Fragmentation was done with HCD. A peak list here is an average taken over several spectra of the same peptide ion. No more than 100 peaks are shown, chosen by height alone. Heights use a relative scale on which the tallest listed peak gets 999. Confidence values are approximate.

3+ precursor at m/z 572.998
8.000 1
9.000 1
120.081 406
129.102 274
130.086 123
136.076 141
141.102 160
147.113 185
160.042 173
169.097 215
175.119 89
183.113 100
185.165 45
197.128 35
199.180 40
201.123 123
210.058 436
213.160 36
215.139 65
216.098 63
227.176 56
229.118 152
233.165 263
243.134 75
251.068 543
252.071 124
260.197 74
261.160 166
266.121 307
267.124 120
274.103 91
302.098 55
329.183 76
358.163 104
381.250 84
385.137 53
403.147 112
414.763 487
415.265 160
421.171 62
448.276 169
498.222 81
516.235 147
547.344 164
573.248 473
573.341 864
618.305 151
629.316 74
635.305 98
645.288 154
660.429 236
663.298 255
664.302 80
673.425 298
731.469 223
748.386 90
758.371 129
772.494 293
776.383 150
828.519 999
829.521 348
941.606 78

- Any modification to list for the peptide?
  Nope.

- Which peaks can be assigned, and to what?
  y1 147.113 | y2 260.197 | y4 448.276 | y5 547.344 | y6 660.429 | y7 731.469 | y8 828.519 | y8^2 414.763 | y9 941.606 | b2 261.160 | b6 663.298 | b7 776.383 | y1-18 129.102 | y1-17 130.086 | b6-18 645.288 | b7-18 758.371 | a2 233.165 | a6 635.305 | a7 748.386 | int PA-28 141.102 | int PA 169.097 | int LV-28 185.165 | int TL-18 197.128 | int IL-28 199.180 | int LV 213.160 | int TL 215.139 | int IL 227.176 | int EI 243.134 | int TGD 274.103 | int GDE 302.098 | int DEI 358.163 | int PALV 381.250 | int TGDE 403.147 | int FTGD 421.171 | imm. F 120.081 | y8^2+i 415.265 | b6+i 664.302 | y8+i 829.521

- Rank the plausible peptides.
  IFTGDEILPALVSTLK
P(correct): 0.99
Other contenders: none

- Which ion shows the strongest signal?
  That peak, m/z 828.519, is y8: the last 8 residues (PALVSTLK), charge 1+.

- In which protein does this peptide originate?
  Lipid kinase YegS (yegS, P76407), residues 225 to 240.